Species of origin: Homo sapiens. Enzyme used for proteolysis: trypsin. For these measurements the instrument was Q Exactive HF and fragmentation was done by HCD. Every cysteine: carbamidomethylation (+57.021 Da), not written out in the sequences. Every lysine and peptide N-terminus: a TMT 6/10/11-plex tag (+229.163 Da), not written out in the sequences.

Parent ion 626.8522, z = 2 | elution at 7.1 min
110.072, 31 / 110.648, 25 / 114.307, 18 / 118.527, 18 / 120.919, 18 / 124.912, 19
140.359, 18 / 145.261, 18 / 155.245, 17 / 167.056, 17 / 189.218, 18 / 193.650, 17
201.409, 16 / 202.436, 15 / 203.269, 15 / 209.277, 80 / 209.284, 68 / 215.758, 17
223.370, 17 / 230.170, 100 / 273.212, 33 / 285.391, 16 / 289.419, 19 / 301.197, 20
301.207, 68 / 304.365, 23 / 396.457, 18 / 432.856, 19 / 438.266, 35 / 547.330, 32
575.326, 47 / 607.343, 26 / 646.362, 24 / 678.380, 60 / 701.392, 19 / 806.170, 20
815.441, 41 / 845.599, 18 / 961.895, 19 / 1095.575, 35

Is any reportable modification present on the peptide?
No modification to report.

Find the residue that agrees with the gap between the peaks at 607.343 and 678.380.
Difference 71.037, in line with alanine (A) (residue mass 71.037).

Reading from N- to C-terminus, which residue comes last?
Lysine (K).

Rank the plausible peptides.
AHHAACK [0.90]

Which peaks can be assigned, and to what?
230.170 is cleaved tag, 301.207 is b1, 678.380 is y4, 575.326 is b3, 815.441 is y5, 438.266 is b2, 273.212 is a1, 547.330 is a3, 110.072 is imm H, 607.343 is y3, 646.362 is b4

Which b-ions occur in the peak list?
b1, b2, b3 and b4.